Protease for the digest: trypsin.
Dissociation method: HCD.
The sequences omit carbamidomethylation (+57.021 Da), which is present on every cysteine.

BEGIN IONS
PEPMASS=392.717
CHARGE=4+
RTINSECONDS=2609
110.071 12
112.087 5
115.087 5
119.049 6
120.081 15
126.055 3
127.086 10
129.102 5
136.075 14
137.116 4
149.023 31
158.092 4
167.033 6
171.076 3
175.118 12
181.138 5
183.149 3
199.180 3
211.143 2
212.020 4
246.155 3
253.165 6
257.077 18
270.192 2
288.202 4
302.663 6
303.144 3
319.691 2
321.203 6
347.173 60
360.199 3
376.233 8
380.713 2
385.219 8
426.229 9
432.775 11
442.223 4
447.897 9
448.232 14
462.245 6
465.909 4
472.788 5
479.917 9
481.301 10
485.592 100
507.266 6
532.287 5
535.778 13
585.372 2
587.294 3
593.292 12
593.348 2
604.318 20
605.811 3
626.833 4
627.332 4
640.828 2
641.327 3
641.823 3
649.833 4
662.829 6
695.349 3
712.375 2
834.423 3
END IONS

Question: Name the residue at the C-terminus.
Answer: R, arginine.

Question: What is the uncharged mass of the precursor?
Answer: 1566.839 Da, i.e. (m/z − 1.00728) × 4.

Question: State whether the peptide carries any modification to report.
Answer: None.

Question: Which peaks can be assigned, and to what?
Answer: {"y1 +R": 175.118, "y2 +A": 246.155, "y3 +N": 360.199, "y4 +F": 507.266, "y5 +P": 604.318, "y5++": 302.663, "y6++ +R": 380.713, "y7++ +Y": 462.245, "y8++ +F": 535.778, "y9++ +D": 593.292, "y10+++ +R": 447.897, "y11+++ +L": 485.592, "y1-NH3": 158.092, "y5-NH3": 587.294, "y10-NH3++": 662.829, "a2": 199.180, "int. LR": 270.192, "int. LRD": 385.219, "int. LRDF": 532.287, "imm(R-NH3)": 112.087, "imm(F)": 120.081, "imm(Y)": 136.075, "y10+++ isotope": 448.232}

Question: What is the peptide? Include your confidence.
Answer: ILRDFYRPFNAR, probability 0.99